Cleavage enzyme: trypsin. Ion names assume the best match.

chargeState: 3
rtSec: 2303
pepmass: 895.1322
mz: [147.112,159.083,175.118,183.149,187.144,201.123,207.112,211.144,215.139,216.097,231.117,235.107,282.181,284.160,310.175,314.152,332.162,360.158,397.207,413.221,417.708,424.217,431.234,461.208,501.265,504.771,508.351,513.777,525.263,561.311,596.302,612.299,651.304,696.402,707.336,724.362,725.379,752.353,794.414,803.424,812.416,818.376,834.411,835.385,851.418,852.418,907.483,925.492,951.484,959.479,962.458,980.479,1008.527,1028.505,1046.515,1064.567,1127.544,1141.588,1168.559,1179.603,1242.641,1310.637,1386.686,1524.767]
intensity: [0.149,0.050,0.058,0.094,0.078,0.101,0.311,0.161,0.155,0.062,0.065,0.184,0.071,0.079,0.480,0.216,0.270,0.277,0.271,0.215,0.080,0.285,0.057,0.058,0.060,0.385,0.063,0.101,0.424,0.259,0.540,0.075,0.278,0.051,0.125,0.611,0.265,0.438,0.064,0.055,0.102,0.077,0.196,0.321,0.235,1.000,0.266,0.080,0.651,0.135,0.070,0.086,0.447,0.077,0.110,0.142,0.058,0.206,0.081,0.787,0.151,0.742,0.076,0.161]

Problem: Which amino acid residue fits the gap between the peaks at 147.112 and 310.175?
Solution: It works out to 163.063, which fits tyrosine (Y) (residue mass 163.063).

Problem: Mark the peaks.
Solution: 147.112 -> y_1 | 310.175 -> y_2 | 424.217 -> y_3 | 525.263 -> y_4 | 596.302 -> y_5 | 724.362 -> y_6 | 852.418 -> y_7 | 951.484 -> y_8 | 1064.567 -> y_9 | 1179.603 -> y_10 | 1310.637 -> y_11 | 1524.767 -> y_13 | 235.107 -> b_2 | 332.162 -> b_3 | 959.479 -> b_9 | 1046.515 -> b_10 | 707.336 -> y_6-NH3 | 834.411 -> y_7-H2O | 835.385 -> y_7-NH3 | 417.708 -> y_7-H2O++ | 314.152 -> b_3-H2O | 1028.505 -> b_10-H2O | 1141.588 -> b_11-H2O | 1242.641 -> b_12-H2O | 207.112 -> a_2 | 183.149 -> internal PL-CO | 187.144 -> internal IT-CO | 201.123 -> internal LS | 211.144 -> internal PL | 215.139 -> internal IT | 216.097 -> internal SQ | 282.181 -> internal PLA | 360.158 -> internal IMD | 397.207 -> internal PLAD | 461.208 -> internal TIMD | 612.299 -> internal PLADSQ

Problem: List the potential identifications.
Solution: {"AYPLADSQLSITIMDLVQQATNYK": 0.90}

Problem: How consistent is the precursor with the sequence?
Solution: Calc. m/z 895.1264, error +6.4 ppm.

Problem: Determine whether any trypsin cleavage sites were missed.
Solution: None were missed.

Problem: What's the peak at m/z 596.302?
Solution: The signal at m/z 596.302 is annotated y_5: the last 5 residues (ATNYK), charge 1+.